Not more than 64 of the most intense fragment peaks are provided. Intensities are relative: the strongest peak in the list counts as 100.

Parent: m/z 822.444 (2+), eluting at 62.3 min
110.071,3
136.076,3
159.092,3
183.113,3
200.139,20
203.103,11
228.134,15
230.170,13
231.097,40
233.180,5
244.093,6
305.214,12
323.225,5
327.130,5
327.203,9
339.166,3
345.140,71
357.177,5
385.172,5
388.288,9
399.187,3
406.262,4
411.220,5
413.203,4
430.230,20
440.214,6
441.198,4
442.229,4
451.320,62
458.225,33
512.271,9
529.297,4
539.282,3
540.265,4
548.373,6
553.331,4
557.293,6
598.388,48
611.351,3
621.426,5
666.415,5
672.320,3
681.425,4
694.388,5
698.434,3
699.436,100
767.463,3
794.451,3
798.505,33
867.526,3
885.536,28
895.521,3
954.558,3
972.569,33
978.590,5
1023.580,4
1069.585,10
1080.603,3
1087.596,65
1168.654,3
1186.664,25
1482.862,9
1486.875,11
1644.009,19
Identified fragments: 699.436 y3, 345.140 b3, 1087.596 y7, 451.320 y1, 598.388 y2, 231.097 b2, 798.505 y4, 458.225 b4, 972.569 y6, 885.536 y5, 1186.664 y8, 200.139 internal NL-CO, 430.230 a4, 228.134 internal NL, 305.214 cleaved tag, 203.103 a2, 1069.585 y7-H2O, 327.203 internal NLV, 557.293 b5, 440.214 b4-H2O, 244.093 internal EN, 357.177 internal ENL, 327.130 b3-H2O, 529.297 a5, 442.229 internal NLVD, 681.425 y3-H2O, 441.198 b4-NH3, 540.265 b5-NH3, 1168.654 y8-H2O, 539.282 b5-H2O, 954.558 y6-H2O, 339.166 internal ENL-H2O, 867.526 y5-H2O, 672.320 b6
Best candidate: TENLVDSSVTFK[+304.2071] - 99%
Mods: a TMTpro tag on K12
Theoretical neutral mass: 1642.8739 Da
Backbone bonds with an ion: 10 of 11
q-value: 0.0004

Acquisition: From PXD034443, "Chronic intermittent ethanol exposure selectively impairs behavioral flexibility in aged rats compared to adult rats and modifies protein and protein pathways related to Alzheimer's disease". Sample from Rattus norvegicus. Sample details: material: hippocampus; time: young adult (8 weeks old at start); tmt mix: ethanol gavage and water gavage rats; fraction: 16. Digestion: trypsin. Acquisition instrument: Q Exactive HF.